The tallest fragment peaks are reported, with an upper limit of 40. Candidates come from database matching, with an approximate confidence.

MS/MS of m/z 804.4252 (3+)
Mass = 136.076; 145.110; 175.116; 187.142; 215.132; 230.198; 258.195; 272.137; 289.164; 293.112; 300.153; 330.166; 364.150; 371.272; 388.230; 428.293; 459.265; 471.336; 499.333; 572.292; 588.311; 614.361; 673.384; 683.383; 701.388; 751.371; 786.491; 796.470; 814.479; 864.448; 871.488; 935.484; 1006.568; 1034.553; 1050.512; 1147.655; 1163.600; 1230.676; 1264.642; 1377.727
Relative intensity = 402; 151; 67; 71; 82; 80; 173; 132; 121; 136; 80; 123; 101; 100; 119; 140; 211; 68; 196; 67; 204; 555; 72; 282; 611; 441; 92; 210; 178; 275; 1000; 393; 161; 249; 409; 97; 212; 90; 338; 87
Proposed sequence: (itraq4)-IIGADSLGYITLDALYEAVGGR
Match probability: 0.99
Modifications: an iTRAQ 4-plex tag on the N-terminus | Theoretical neutral mass: 2410.2866 Da | Bonds covered: 20 of 21 | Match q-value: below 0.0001 | Organism: Acidithiobacillus ferrooxidans
Marked peaks: {"b8": 871.488, "b6": 701.388, "b5": 614.361, "y7": 751.371, "y10": 1050.512, "Imm-Y": 136.076, "y9": 935.484, "y12": 1264.642, "b6-H2O": 683.383, "y8": 864.448, "b9": 1034.553, "y11": 1163.600, "y5": 459.265, "b7-H2O": 796.470, "y6": 588.311, "b4": 499.333, "b7": 814.479, "b1": 258.195, "a9": 1006.568, "b3": 428.293, "internal YE": 293.112, "y3-NH3": 272.137, "internal TLD": 330.166, "y3": 289.164, "y4": 388.230, "internal YEA": 364.150, "b2": 371.272, "b10": 1147.655, "b11-H2O": 1230.676, "y13": 1377.727, "internal LDA": 300.153, "a1": 230.198, "a4": 471.336, "y1": 175.116}

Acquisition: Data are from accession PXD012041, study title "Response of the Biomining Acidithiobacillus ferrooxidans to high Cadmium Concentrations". The biological source of the sample is Acidithiobacillus ferrooxidans ATCC 53993. Sample details: strain: ATCC 53993; material: cells; itraq mix: control (114), adapted to 100 mM CdSO4 (115), 60 min shock in 75 mM CdSO4 (116). Protease: trypsin. The mass spectrometer was TripleTOF 5600.